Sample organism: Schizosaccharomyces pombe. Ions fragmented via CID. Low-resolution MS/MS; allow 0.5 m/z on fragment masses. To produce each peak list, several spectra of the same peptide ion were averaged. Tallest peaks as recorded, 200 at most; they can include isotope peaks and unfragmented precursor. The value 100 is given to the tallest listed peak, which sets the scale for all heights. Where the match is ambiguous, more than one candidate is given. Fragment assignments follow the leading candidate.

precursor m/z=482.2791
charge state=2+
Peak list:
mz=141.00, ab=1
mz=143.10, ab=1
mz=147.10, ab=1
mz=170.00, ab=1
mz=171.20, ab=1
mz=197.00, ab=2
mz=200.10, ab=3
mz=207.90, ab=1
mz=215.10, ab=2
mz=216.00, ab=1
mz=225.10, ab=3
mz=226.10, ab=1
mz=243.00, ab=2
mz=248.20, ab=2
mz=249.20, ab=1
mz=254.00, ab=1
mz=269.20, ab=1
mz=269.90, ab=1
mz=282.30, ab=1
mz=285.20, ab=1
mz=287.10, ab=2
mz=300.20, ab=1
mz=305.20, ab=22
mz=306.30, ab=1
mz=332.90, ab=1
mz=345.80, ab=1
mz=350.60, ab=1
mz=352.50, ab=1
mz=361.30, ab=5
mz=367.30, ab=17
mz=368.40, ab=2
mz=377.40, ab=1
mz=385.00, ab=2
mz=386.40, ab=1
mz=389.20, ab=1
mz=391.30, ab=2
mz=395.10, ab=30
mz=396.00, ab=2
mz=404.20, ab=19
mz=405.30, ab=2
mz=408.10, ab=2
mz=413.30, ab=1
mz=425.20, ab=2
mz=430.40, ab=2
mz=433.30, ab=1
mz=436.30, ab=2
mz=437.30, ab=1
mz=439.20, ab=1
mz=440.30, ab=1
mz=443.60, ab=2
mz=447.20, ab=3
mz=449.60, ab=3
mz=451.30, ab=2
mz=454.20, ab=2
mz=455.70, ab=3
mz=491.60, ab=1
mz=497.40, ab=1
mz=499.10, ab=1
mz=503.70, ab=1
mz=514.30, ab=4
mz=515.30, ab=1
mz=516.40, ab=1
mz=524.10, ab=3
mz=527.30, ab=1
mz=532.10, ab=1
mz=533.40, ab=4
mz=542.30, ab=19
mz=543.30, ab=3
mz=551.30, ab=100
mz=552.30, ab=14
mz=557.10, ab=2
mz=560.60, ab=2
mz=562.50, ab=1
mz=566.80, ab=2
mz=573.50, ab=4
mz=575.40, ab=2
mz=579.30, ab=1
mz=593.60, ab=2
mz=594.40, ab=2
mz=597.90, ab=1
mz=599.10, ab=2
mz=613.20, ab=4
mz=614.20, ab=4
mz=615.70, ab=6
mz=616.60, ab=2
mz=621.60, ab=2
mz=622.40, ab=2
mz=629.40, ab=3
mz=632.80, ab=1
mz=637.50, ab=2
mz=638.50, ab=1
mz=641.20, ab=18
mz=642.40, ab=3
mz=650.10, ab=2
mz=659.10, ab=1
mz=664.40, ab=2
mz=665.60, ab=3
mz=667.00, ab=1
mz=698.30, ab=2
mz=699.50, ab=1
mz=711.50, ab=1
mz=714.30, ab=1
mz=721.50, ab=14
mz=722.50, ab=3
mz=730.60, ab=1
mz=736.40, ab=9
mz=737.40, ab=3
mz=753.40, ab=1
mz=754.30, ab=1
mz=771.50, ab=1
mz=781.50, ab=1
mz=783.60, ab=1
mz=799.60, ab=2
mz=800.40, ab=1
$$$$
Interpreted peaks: 305.20 [y3], 404.20 [y4], 551.30 [y5], 664.40 [y6], 721.50 [y7], 243.00 [b2], 533.40 [y5-H2O], 225.10 [b2-H2O], 395.10 [b4-H2O], 542.30 [b5-H2O], 641.20 [b6-H2O], 396.00 [b4-H2O isotope], 405.30 [y4 isotope], 543.30 [b5-H2O isotope], 552.30 [y5 isotope], 722.50 [y7 isotope]
Candidates, best first:
  ELGLFVGTK (confidence 0.99)
Modifications: none | Calculated monoisotopic mass: 962.5437 Da | Matched intensity: 60% | Bonds covered: 5 of 8 | Protein match: Valine--tRNA ligase (vas2, O75005) | Stretches of unproven order: E1-L2, G7-K9